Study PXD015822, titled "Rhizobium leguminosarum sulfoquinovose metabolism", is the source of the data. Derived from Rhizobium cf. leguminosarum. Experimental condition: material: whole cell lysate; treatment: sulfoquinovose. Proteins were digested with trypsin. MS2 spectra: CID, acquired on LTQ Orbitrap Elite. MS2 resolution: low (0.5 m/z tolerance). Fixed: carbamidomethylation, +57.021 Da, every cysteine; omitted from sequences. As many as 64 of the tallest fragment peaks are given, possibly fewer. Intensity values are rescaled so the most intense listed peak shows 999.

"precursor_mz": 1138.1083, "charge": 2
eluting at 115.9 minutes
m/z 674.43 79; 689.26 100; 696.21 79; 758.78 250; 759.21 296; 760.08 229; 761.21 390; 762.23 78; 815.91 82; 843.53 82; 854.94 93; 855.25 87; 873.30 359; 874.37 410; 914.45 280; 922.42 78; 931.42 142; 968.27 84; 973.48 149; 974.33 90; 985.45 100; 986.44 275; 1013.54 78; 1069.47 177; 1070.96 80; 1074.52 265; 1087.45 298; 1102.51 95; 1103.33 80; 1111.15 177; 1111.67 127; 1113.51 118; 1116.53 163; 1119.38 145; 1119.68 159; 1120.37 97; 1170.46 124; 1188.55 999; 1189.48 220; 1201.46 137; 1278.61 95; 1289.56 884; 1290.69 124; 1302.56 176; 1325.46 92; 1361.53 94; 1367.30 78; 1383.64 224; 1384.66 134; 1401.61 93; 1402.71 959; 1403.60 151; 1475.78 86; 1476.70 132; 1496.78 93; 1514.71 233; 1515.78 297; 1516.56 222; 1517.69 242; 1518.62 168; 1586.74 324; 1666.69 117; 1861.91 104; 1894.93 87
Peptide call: AM(+15.99)LEDIAILTGGTVISEDLGIK (confidence 0.99)
Molecular formula: C99H171N23O35S; Theoretical neutral mass: 2274.2029 Da; Matched intensity: 64%; Backbone bonds with an ion: 11 of 21; Observed mass: 2274.202 Da
Peak assignments: y6 at 674.43, b6 at 689.26, y7 at 761.21, y7 iso1 at 762.23, b8-H2O at 855.25, b8 at 873.30, y8 at 874.37, y9 at 973.48, y9 iso1 at 974.33, b9 at 986.44, b10-H2O at 1069.47, y10 at 1074.52, b10 at 1087.45, y21²⁺ at 1102.51, y11-H2O at 1113.51, a11 at 1116.53, y12 at 1188.55, y12 iso1 at 1189.48, b12 at 1201.46, y13 at 1289.56, y13 iso1 at 1290.69, b13 at 1302.56, b14-H2O at 1383.64, b14 at 1401.61, y14 at 1402.71, y14 iso1 at 1403.60, b15-H2O at 1496.78, b15 at 1514.71, y15 at 1515.78, y16 at 1586.74